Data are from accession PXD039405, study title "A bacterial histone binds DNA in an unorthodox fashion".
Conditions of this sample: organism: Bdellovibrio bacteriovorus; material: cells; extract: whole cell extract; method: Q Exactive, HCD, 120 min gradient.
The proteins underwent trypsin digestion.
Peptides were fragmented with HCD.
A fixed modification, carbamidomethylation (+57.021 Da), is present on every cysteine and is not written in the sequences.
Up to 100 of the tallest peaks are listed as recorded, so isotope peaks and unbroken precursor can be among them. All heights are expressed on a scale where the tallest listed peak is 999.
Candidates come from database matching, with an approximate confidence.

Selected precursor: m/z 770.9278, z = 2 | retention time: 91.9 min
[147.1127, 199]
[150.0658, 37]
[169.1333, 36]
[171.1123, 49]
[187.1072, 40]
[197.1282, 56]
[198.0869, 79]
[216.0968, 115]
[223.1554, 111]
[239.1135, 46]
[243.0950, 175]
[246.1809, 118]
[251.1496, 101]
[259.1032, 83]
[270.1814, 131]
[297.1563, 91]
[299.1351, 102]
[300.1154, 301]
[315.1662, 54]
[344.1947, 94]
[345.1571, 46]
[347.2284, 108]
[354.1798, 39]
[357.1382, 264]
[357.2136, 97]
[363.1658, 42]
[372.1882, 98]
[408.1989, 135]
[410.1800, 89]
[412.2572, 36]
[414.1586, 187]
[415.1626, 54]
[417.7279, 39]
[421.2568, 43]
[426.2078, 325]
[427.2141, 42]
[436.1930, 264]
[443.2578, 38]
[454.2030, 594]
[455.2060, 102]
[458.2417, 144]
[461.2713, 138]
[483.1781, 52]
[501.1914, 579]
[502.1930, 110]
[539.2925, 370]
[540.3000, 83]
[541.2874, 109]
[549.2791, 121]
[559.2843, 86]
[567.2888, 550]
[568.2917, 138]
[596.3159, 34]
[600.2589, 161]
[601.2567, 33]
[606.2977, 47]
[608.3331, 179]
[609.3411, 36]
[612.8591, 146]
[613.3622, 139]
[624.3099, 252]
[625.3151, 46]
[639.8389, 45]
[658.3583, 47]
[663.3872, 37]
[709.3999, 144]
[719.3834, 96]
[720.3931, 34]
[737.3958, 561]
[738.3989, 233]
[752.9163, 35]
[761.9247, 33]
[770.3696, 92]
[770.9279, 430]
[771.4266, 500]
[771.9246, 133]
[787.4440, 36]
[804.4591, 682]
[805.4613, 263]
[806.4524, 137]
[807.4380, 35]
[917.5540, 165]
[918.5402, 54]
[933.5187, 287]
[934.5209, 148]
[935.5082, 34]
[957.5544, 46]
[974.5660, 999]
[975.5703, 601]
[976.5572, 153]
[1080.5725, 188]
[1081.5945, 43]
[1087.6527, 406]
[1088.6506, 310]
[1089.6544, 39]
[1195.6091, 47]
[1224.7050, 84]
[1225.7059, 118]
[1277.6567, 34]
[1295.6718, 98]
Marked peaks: 147.11 [y1], 246.18 [y2], 347.23 [y3], 461.27 [y4], 608.33 [y5], 804.46 [y7], 917.55 [y8], 974.57 [y9], 1087.65 [y10], 1224.71 [y11], 612.86 [y11++], 663.39 [y12++], 216.10 [b3], 454.20 [b5], 567.29 [b6], 624.31 [b7], 737.40 [b8], 417.73 [b9++], 933.52 [b10], 1080.57 [b11], 1295.67 [b13], 443.26 [y4-H2O], 787.44 [y7-NH3], 957.55 [y9-NH3], 198.09 [b3-H2O], 299.14 [b4-H2O], 436.19 [b5-H2O], 549.28 [b6-H2O], 606.30 [b7-H2O], 719.38 [b8-H2O], 1277.66 [b13-H2O], 426.21 [a5], 539.29 [a6], 596.32 [a7], 709.40 [a8], 761.92 [prec-H2O++], 770.93 [prec++], 169.13 [int PV-CO], 171.11 [int IG], 197.13 [int PV], 223.16 [int HI-CO], 239.11 [int TH], 251.15 [int HI], 297.16 [int NTV-H2O], 315.17 [int NTV], 344.19 [int PVF], 345.16 [int FNT-H2O], 363.17 [int FNT], 421.26 [int HIGL], 458.24 [int PVFN], 559.28 [int PVFNT], 658.36 [int PVFNTV], 427.21 [a5 isotope], 455.21 [b5 isotope], 540.30 [a6 isotope], 568.29 [b6 isotope], 609.34 [y5 isotope], 613.36 [y11++ isotope], 625.32 [b7 isotope], 720.39 [b8-H2O isotope], 738.40 [b8 isotope], 771.43 [prec++ isotope], 771.92 [prec++ 2nd isotope], 805.46 [y7 isotope], 934.52 [b10 isotope], 975.57 [y9 isotope], 1088.65 [y10 isotope], 1089.65 [y10 2nd isotope], 1225.71 [y11 isotope]
Peptide call: GGTTHIGLPVFNTVK (confidence 99%)
Modified residues: none | Intensity explained: 78% | Cleavages seen: 12 of 14 | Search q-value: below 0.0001 | From protein: Succinate--CoA ligase [ADP-forming] subunit alpha (sucD, A0A1Z3N3Y4) | Location: 44-58 | Species: Bdellovibrio bacteriovorus | Observed mass: 1539.841 Da